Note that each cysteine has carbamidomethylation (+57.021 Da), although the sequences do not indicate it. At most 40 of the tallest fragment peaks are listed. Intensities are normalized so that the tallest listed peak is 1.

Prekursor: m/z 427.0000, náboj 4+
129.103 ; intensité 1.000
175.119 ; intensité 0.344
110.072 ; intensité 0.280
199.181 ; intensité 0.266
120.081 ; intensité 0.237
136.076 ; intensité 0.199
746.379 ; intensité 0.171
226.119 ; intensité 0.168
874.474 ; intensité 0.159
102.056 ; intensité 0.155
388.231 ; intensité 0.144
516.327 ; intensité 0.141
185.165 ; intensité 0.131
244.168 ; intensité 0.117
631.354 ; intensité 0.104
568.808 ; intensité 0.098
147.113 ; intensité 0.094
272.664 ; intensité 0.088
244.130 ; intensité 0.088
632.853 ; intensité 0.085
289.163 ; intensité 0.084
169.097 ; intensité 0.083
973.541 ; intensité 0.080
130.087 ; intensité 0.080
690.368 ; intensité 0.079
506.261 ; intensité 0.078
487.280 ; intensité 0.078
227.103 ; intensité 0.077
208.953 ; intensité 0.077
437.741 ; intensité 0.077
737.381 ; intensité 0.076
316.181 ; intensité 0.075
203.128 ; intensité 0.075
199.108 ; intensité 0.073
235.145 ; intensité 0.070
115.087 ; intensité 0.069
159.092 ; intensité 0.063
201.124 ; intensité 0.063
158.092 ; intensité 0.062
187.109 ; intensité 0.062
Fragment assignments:
175.119: y1 +R
289.163: y2 +N
388.231: y3 +V
516.327: y4 +K
631.354: y5 +D
316.181: y5(2+)
746.379: y6 +D
874.474: y7 +K
437.741: y7(2+)
973.541: y8 +V
487.280: y8(2+)
568.808: y9(2+) +Y
632.853: y10(2+) +K
690.368: y11(2+) +D
158.092: y1-17
199.181: a2
244.130: int DK
506.261: int VDKY
136.076: Y immonium
Best hit: IIVDKYVKDDKVNR (probable)
Chemical formula: C76H129N21O23; Protein match: Probable JmjC domain-containing histone demethylation protein 2C (JMJD1C, Q15652); Position in protein: 1602-1615; Neutral mass: 1703.971 Da; Stretches of unproven order: I1-V3

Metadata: Sample from Homo sapiens. The sample: material: peripheral blood mononuclear cells; treatment: inflammatory stimulation; extract: nuclear proteins; method: Q Exactive LC-MS/MS. The protease used was trypsin. Fragmentation was done with HCD.